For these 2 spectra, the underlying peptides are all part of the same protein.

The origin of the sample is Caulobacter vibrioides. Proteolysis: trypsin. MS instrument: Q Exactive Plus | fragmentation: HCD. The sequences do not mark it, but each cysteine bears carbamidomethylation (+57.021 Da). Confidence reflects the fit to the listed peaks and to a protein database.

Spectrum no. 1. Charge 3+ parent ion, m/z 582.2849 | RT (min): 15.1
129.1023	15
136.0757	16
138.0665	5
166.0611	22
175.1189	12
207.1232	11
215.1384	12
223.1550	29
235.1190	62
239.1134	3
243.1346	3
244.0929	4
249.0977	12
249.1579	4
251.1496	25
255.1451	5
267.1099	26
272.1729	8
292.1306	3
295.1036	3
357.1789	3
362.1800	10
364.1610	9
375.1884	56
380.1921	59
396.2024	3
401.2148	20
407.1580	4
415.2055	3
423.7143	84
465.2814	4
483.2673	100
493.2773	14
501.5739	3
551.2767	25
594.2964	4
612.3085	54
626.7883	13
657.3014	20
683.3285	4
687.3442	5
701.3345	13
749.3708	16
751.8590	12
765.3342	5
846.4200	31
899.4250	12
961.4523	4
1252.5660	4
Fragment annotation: 175.1189 -> y1; 272.1729 -> y2; 483.2673 -> y4; 612.3085 -> y5; 749.3708 -> y6; 375.1884 -> y6^2; 846.4200 -> y7; 423.7143 -> y7^2; 961.4523 -> y8; 1252.5660 -> y10; 626.7883 -> y10^2; 683.3285 -> y11^2; 751.8590 -> y12^2; 501.5739 -> y12^3; 243.1346 -> b2; 380.1921 -> b3; 493.2773 -> b4; 899.4250 -> b7; 255.1451 -> y2-NH3; 594.2964 -> y5-H2O; 415.2055 -> y7-NH3^2; 362.1800 -> b3-H2O; 215.1384 -> a2; 465.2814 -> a4; 207.1232 -> int. PH-CO; 223.1550 -> int. HI-CO; 235.1190 -> int. PH; 239.1134 -> int. EH-CO; 244.0929 -> int. QD; 249.0977 -> int. EH-H2O; 251.1496 -> int. HI; 267.1099 -> int. EH; 292.1306 -> int. YQ; 364.1610 -> int. PHE; 407.1580 -> int. YQD; 136.0757 -> imm(Y)
Putative peptide: IEHIYQDPHEPNPR
Assignment confidence: 99%
Alternatives: none found

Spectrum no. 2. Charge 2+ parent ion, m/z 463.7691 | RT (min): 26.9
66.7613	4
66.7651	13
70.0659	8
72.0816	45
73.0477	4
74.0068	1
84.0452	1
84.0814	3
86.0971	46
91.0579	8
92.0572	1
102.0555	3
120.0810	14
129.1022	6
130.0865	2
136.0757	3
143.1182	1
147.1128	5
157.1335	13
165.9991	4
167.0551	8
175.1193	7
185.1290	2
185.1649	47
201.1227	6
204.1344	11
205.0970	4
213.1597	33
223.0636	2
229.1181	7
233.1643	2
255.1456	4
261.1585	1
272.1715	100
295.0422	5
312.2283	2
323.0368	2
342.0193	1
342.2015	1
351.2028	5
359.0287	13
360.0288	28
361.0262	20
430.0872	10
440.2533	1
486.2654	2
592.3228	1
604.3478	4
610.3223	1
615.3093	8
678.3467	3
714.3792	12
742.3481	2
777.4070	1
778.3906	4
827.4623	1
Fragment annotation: 175.1193 -> y1; 272.1715 -> y2; 486.2654 -> y4; 615.3093 -> y5; 714.3792 -> y6; 827.4623 -> y7; 213.1597 -> b2; 312.2283 -> b3; 255.1456 -> y2-NH3; 185.1649 -> a2; 201.1227 -> int. VE-CO; 229.1181 -> int. VE; 342.2015 -> int. LVE; 70.0659 -> imm(P); 72.0816 -> imm(V); 84.0452 -> imm(E-H2O); 86.0971 -> imm(L/I); 102.0555 -> imm(E)
Putative peptide: VLVEVDPR
Assignment confidence: 99%
Alternatives: none found

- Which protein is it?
  GDP-mannose 4,6-dehydratase (gmd, A0A0H3C5Y5).

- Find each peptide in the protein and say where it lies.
  IEHIYQDPHEPNPR (49-62), VLVEVDPR (298-305).

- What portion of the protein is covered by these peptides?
  Out of 358 residues, 22; that is 6%.